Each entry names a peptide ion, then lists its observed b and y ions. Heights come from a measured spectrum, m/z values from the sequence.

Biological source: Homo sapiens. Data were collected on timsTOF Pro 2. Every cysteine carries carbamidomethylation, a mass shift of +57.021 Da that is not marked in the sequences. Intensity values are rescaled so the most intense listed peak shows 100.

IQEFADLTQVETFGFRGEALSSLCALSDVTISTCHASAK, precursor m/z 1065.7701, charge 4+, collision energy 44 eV
242.150	94	b_2
371.193	67	b_3
487.740	84	y_9++
587.798	62	y_11++
589.298	73	b_5
673.309	55	y_6
704.325	41	b_6
817.409	62	b_7
861.388	21	y_8
974.472	76	y_9
1046.515	42	b_9
1075.520	58	y_10
1127.063	58	b_20++
1145.584	38	b_10
1170.579	100	b_21++
1174.589	33	y_11
1274.626	51	b_11
1341.155	8	y_25++
1369.665	32	y_26++
1375.674	26	b_12
1376.647	43	y_13

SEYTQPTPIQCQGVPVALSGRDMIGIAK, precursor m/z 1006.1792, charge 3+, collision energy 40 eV
217.082	67	b_2
380.145	69	b_3
388.255	61	y_4
480.768	73	y_9++
481.193	45	b_4
524.284	63	y_10++
580.826	100	y_11++
609.251	64	b_5
616.345	64	y_12++
632.380	5	y_6
706.304	50	b_6
714.406	69	y_14++
807.352	17	b_7
936.495	52	y_18++
1000.524	36	y_19++
1017.489	44	b_9
1105.593	48	y_21++
1156.117	28	y_22++
1204.643	51	y_23++
1268.672	46	y_24++
1305.578	44	b_11
1319.196	35	y_25++

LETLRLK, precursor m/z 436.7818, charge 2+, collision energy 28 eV
243.134	21	b_2
260.197	13	y_2
344.182	17	b_3
416.298	12	y_3
529.382	32	y_4
613.367	17	b_5
630.430	100	y_5
726.451	14	b_6
759.472	40	y_6

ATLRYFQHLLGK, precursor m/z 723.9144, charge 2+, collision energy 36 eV
317.218	82	y_3
430.302	49	y_4
442.277	81	b_4
567.361	50	y_5
752.409	65	b_6
842.488	31	y_7
880.468	59	b_7
1005.552	29	y_8
1017.526	40	b_8
1130.611	100	b_9
1243.695	46	b_10

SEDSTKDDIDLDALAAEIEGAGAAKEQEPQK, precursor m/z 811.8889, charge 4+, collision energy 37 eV
217.082	31	b_2
332.109	52	b_3
372.224	41	y_3
419.141	43	b_4
443.735	63	y_7++
520.189	36	b_5
553.728	54	b_10++
607.312	42	y_12++
610.270	63	b_11++
648.284	29	b_6
667.783	53	b_12++
671.833	58	y_13++
703.302	81	b_13++
728.376	62	y_14++
758.368	38	y_6
759.844	45	b_14++
792.897	67	y_15++
795.362	62	b_15++
828.415	100	y_16++
863.934	93	y_17++
878.337	5	b_8
895.402	41	b_17++
920.476	50	y_18++
955.995	43	y_19++
957.500	56	y_8
991.421	12	b_9
1013.508	52	y_20++
1070.050	46	y_21++
1085.559	19	y_10
1106.448	91	b_10
1127.563	33	y_22++
1213.617	34	y_12
1219.532	34	b_11
1334.559	18	b_12
1342.660	31	y_13
1363.180	28	y_26++
1405.597	32	b_13

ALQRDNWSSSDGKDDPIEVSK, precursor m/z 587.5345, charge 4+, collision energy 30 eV
234.145	16	y_2
336.700	56	y_6++
442.722	69	b_7++
462.256	4	y_4
486.238	43	b_8++
544.285	55	y_10++
573.270	64	b_10++
575.340	60	y_5
584.315	33	b_5
601.799	38	y_11++
645.315	55	y_12++
659.295	51	b_12++
672.393	32	y_6
688.831	100	y_13++
698.358	38	b_6
732.347	49	y_14++
780.856	19	b_14++
787.420	45	y_7
825.386	50	y_15++
838.369	30	b_15++
884.437	35	b_7
902.447	44	y_8
971.469	31	b_8
1087.563	10	y_10
1202.590	4	y_11
1317.582	15	b_12

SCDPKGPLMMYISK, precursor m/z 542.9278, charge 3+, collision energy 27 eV
248.070	28	b_2
347.229	58	y_3
363.097	38	b_3
371.663	56	b_7++
428.205	80	b_8++
491.759	83	y_8++
510.292	92	y_4
584.317	10	y_10++
632.843	100	y_11++
641.333	74	y_5
645.266	55	b_6
690.357	38	y_12++
770.372	52	y_13++
772.373	45	y_6
855.403	25	b_8
885.457	12	y_7
982.510	34	y_8
986.443	42	b_9
1039.531	35	y_9

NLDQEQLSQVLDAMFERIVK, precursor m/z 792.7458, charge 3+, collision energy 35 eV
228.134	45	b_2
343.161	52	b_3
471.220	60	b_4
497.281	47	y_8++
600.262	100	b_5
611.337	47	y_10++
660.871	23	y_11++
724.900	33	y_12++
728.321	24	b_6
768.416	38	y_13++
791.477	34	y_6
824.958	46	y_14++
841.405	22	b_7
888.987	39	y_15++
922.518	38	y_7
928.437	29	b_8
953.509	38	y_16++
993.555	10	y_8
1017.538	48	y_17++
1066.028	28	b_18++
1075.052	100	y_18++
1108.582	41	y_9
1115.562	49	b_19++
1221.666	15	y_10
1320.734	13	y_11
1535.825	22	y_13

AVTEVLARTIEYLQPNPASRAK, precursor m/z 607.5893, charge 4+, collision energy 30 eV
272.160	66	b_3
420.738	70	y_8++
541.309	42	y_10++
629.373	29	y_6
687.362	6	y_12++
743.416	30	y_7
840.469	100	y_8
840.494	12	b_8
907.997	75	y_16++
968.527	46	y_9
1054.625	14	b_10
1078.595	45	y_19++
1178.653	28	y_21++
1183.668	53	b_11

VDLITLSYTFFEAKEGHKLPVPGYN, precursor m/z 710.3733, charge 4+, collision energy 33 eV
296.124	92	y_2
328.187	79	b_3
450.198	100	y_4
541.293	58	y_10++
549.267	79	y_5
646.320	79	y_6
655.403	35	b_6
705.380	46	y_13++
742.435	39	b_7
916.970	68	y_16++
967.494	18	y_17++
1081.579	7	y_10
1092.542	52	y_19++
1149.084	39	y_20++
1199.608	79	y_21++
1210.621	30	y_11

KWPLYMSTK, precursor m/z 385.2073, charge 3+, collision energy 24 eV
315.182	86	b_2
335.193	57	y_3
412.234	100	b_3
466.233	58	y_4
525.318	55	b_4
629.296	60	y_5
688.382	83	b_5

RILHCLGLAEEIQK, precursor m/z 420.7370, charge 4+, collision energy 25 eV
260.671	94	b_4++
383.277	39	b_3
388.255	51	y_3
425.739	100	b_7++
482.281	58	b_8++
517.298	38	y_4
517.800	54	b_9++
520.335	52	b_4
680.366	61	b_5
793.450	48	b_6
850.472	24	b_7